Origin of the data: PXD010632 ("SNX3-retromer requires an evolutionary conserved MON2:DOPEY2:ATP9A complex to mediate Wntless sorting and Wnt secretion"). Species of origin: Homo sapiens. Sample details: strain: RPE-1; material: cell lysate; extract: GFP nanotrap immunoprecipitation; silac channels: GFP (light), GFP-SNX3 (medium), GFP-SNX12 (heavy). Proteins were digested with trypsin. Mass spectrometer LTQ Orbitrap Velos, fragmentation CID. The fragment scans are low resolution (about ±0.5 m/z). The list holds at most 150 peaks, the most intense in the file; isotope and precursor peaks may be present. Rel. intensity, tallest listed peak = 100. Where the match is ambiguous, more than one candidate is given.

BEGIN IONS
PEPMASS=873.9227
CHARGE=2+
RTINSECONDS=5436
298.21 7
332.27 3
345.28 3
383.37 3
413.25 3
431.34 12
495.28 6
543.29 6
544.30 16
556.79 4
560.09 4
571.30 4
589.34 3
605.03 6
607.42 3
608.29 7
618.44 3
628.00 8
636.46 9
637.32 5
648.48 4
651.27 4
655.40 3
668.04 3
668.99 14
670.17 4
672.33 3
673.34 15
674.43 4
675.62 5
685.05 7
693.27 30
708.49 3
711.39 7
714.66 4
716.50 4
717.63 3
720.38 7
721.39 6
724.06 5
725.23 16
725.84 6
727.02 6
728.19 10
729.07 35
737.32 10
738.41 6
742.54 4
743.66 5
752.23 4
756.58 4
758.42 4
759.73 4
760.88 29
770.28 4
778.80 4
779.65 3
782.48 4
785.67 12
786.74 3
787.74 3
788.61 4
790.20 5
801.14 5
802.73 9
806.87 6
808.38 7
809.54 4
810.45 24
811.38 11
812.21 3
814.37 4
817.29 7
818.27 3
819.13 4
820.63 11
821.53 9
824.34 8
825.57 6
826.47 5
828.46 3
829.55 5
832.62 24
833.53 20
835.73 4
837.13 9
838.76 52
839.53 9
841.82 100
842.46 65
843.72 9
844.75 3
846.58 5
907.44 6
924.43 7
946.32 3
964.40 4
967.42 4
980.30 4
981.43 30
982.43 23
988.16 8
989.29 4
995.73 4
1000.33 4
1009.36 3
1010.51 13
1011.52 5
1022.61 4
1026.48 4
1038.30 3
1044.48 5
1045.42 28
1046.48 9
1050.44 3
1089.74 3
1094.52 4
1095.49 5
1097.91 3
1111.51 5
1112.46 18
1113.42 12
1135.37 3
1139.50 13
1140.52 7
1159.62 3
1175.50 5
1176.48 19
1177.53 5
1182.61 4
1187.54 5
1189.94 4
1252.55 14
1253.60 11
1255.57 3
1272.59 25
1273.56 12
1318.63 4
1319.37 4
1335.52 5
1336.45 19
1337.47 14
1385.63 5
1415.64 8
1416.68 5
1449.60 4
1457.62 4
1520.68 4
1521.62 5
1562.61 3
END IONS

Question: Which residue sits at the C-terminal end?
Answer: R, arginine.

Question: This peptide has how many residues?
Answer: It has 14 residues.

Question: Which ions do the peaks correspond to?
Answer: 298.21 -> b3 | 332.27 -> y2 | 495.28 -> y3 | 543.29 -> a5 | 571.30 -> b5 | 608.29 -> y4 | 668.99 -> y10++ | 725.23 -> y11++ | 737.32 -> y5 | 738.41 -> y5 iso1 | 760.88 -> y12++ | 1010.51 -> b9 | 1011.52 -> b9 iso1 | 1045.42 -> y8 | 1046.48 -> y8 iso1 | 1139.50 -> b10 | 1140.52 -> b10 iso1 | 1176.48 -> y9 | 1177.53 -> y9 iso1 | 1252.55 -> b11 | 1253.60 -> b11 iso1 | 1336.45 -> y10 | 1337.47 -> y10 iso1 | 1415.64 -> b12 | 1416.68 -> b12 iso1 | 1449.60 -> y11 | 1520.68 -> y12 | 1521.62 -> y12 iso1 | 1562.61 -> b13

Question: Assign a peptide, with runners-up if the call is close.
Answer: ILALC(cam)MGNHELYM(ox)R(+10) [0.99]

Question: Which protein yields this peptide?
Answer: Moesin (MSN, P26038), residues 280 to 293; the same sequence is also encoded elsewhere (other genes: 1).

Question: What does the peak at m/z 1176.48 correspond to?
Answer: It is y9 at m/z 1176.48: the last 9 residues (MGNHELYMR), charge 1+.